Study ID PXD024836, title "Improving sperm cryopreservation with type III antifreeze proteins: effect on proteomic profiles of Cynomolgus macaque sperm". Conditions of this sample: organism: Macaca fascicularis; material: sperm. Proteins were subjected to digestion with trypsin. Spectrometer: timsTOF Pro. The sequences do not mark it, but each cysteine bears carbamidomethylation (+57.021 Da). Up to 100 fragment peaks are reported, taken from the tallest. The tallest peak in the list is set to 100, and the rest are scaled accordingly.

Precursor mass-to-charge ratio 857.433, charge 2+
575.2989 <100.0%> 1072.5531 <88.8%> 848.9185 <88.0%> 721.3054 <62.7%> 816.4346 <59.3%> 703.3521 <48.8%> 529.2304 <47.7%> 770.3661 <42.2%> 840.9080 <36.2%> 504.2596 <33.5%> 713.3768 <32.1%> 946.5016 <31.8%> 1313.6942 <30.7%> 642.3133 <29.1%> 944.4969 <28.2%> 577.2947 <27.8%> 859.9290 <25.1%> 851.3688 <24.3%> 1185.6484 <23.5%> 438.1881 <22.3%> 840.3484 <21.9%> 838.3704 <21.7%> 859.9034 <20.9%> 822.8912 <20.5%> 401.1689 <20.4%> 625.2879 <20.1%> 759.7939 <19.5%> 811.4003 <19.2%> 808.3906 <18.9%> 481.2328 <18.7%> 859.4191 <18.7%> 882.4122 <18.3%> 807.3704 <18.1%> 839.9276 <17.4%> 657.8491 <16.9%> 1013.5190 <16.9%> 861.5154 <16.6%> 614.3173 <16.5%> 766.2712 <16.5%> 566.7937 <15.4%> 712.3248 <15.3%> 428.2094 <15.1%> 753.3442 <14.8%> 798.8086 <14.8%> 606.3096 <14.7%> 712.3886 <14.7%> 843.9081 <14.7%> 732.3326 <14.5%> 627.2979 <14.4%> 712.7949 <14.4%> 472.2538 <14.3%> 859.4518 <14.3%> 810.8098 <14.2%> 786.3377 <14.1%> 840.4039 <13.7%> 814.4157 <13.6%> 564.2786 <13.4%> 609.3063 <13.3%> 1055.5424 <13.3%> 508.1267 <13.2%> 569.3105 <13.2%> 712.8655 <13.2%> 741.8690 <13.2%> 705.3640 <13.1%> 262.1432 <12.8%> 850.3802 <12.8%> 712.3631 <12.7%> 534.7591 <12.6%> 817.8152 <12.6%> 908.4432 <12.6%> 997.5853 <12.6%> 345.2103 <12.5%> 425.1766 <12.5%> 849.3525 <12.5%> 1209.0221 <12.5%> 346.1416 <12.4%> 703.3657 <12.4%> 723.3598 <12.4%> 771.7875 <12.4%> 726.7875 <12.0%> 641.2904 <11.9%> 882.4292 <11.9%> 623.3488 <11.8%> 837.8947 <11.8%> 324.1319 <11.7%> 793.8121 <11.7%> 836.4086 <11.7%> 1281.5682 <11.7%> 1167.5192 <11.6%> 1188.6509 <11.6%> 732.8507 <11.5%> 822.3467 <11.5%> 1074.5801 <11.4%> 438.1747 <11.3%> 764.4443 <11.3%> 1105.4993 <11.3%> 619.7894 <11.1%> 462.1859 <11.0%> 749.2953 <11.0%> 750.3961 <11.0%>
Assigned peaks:
y2 262.1432
y4 504.2596
y5 575.2989
y6 703.3657
y7 816.4346
y8 944.4969
y9 1072.5531
y10 1185.6484
y11 1313.6942
b4 401.1689
b5 529.2304
b6 642.3133
b7 770.3661
y9-NH3 1055.5424
y12-H2O 2+ 712.3886
y12-NH3 2+ 712.8655
b6-NH3 625.2879
b7-NH3 753.3442
a6 614.3173
p-NH3 2+ 848.9185
Best match: SQGQQLQQLQAELDK 99%
Elemental formula: C71H120N22O27
Calculated mass: 1712.8693 Da
Share of listed intensity explained: 35%
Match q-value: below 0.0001